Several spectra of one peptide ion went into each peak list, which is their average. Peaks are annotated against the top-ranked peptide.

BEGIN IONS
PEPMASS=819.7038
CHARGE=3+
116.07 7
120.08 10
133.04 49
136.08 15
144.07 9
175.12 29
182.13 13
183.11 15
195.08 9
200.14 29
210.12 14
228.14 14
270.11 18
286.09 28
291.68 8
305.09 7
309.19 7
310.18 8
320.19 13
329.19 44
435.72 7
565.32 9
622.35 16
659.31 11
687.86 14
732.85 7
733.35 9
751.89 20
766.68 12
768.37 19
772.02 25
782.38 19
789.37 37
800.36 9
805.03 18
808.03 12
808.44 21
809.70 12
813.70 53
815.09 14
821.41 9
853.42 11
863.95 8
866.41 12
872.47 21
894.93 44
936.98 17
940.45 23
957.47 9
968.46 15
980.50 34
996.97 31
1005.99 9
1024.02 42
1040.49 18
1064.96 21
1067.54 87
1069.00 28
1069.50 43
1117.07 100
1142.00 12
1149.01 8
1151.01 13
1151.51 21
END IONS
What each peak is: 175.12 y_1 +R, 329.19 y_3 +PG, 291.68 y_5++ +PR, 320.19 y_6++ +G, 435.72 y_8++ +AC[Carbamidomethyl], 957.47 y_9 +S, 659.31 y_12++ +SC[Carbamidomethyl]I, 732.85 y_13++ +F, 768.37 y_14++ +A, 772.02 y_22+++, 144.07 b_1 +[Acetyl]-T, 1064.96 b_20++, 1142.00 b_22++ +PG, 565.32 y_5-NH3, 622.35 y_6-NH3, 782.38 y_7-NH3, 853.42 y_8-NH3, 940.45 y_9-NH3, 866.41 y_16-NH3++, 894.93 y_17-NH3++, 968.46 y_18-NH3++, 996.97 y_19-NH3++, 1040.49 y_20-NH3++, 1069.00 y_21-NH3++, 1149.01 y_22-NH3++, 286.09 b_2-H2O, 116.07 a_1, 813.70 p-H2O+++, 305.09 internal C[Carbamidomethyl]GS, 120.08 F immonium, 133.04 C(cam) immonium, 733.35 y_13++ isotope, 1069.50 y_21-NH3++ isotope
Peptide: [Acetyl]-TC[Carbamidomethyl]GSGFGGRAFSC[Carbamidomethyl]ISAC[Carbamidomethyl]GPRPGR - 0.90
Modified residues: acetylation on the N-terminus, carbamidomethylation on C2, carbamidomethylation on C13 and carbamidomethylation on C17; Molecular formula: C100H157N35O32S3; Theoretical neutral mass: 2456.0896 Da; Protein: Keratin, type II cuticular Hb1 (KRT81, Q14533); Protein's organism: Homo sapiens; Residues whose order the peaks leave open: C2-R9, S12-I14, A16-C17, P19-R20, P21-G22

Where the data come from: The sample under study is from Homo sapiens. Peptide fragmentation: HCD.